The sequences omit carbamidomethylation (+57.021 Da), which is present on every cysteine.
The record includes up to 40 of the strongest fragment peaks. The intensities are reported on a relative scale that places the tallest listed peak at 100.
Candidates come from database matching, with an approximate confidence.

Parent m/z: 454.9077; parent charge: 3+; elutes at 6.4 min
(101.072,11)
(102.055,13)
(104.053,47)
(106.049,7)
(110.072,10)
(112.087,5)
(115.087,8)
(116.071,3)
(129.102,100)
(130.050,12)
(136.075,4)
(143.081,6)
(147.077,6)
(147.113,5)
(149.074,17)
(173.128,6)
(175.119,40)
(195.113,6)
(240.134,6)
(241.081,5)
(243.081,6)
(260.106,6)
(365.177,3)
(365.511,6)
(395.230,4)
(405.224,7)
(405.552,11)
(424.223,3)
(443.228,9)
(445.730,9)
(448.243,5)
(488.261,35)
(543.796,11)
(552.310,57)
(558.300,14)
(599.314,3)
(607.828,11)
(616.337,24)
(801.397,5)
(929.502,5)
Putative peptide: MQKGERQMAKR
Confidence: almost certain
PTMs: none
Elemental formula: C54H99N21O16S2
Bond coverage: 5 of 10
Source protein: Outer dense fiber protein 2 (ODF2, Q5BJF6)
Organism: Homo sapiens
Order not fixed by the main ion series: G4-E5, R6-K10
Annotation: 101.07 = imm. Q, 102.06 = imm. E, 104.05 = imm. M, 112.09 = imm. R-NH3, 175.12 = y1, 243.08 = b2-NH3, 260.11 = b2, 395.23 = y6++, 443.23 = internal QKGE, 488.26 = y8++, 543.80 = y9-NH3++, 552.31 = y9++, 607.83 = y10-NH3++, 616.34 = y10++

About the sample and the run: The specimen is from Homo sapiens. The sample: material: ejaculated spermatozoa. Digested with trypsin. Ions fragmented via HCD.